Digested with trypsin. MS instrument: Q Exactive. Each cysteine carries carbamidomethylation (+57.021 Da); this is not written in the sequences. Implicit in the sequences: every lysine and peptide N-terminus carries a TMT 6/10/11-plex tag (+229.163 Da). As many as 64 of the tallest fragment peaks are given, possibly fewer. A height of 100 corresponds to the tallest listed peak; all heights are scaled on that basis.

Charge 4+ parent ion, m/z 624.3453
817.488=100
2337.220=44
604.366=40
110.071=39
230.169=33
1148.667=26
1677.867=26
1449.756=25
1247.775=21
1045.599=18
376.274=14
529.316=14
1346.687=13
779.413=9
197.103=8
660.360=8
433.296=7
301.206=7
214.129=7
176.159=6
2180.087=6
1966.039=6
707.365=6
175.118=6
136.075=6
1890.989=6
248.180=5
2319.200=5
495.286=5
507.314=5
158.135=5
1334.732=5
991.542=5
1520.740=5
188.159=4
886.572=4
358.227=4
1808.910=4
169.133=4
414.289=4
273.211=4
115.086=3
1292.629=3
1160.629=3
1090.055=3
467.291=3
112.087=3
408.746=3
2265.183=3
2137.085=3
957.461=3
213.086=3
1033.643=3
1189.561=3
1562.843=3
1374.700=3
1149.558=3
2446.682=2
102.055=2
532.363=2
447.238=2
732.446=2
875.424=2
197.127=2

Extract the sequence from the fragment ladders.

At charge 4+, a precursor m/z of 624.3453 gives a neutral mass of 2493.352 Da.

y series, C-terminal residue first, counted from water plus a proton (19.018):
y1 376.274: +357.256 = K(+229.16)
y2 507.314: +131.040 = M
y3 604.366: +97.052 = P
y5 817.488: +213.122 = tentatively G + R, or N + V, order unknown
y7 1045.599: +228.111 = tentatively D + L/I, or E + V, or M + P, order unknown
y8 1160.629: +115.030 = D
y10 1346.687: +186.058 = tentatively A + D, or E + G, order unknown
y? 1966.039: +619.352 = an unassigned stretch
Last y ion to whole peptide (MH+): 528.32 = tentatively L/I + W, after taking off the terminal +229.16, order unknown

We read the b series from the N-terminus, starting from a proton (1.007):
b1 301.206: +300.199 = A with the terminal +229.16
b2 414.289: +113.083 = L/I
b3 529.316: +115.027 = D
b4 886.572: +357.256 = K(+229.16)
b5 1033.643: +147.071 = F
b6 1148.667: +115.024 = D
b? 1334.732: +186.065 = tentatively W, or A + D, or E + G, order unknown
b? 1449.756: +115.024 = D
b? 1562.843: +113.087 = L/I
b? 1677.867: +115.024 = D
b? 1890.989: +213.122 = tentatively G + R, or N + V, order unknown
Beyond the last b ion, up to the whole peptide (MH+, less water): 585.36 = an unassigned stretch

These steps get as far as ALDKFD[gap 186.065]DLD[gap 213.122]PMK, leaving the gaps open. Leu and Ile weigh the same, so both are written L.

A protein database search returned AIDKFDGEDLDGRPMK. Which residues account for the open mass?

Gap 186.065 -> GE (186.064)
Gap 213.122 -> GR (213.123)
Total: 2493.351 Da calculated, 2493.352 Da from the precursor.

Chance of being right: 99%
Matched peaks: 376.27 y1; 507.31 y2; 604.37 y3; 817.49 y5; 1045.60 y7; 1160.63 y8; 1346.69 y10; 1966.04 y13; 301.21 b1; 414.29 b2; 529.32 b3; 886.57 b4; 1033.64 b5; 1148.67 b6; 1334.73 b8; 1449.76 b9; 1562.84 b10; 1677.87 b11; 1890.99 b13; 273.21 a1; 214.13 int(GR); 102.06 immonium E; 112.09 immonium R-NH3; 230.17 tag ion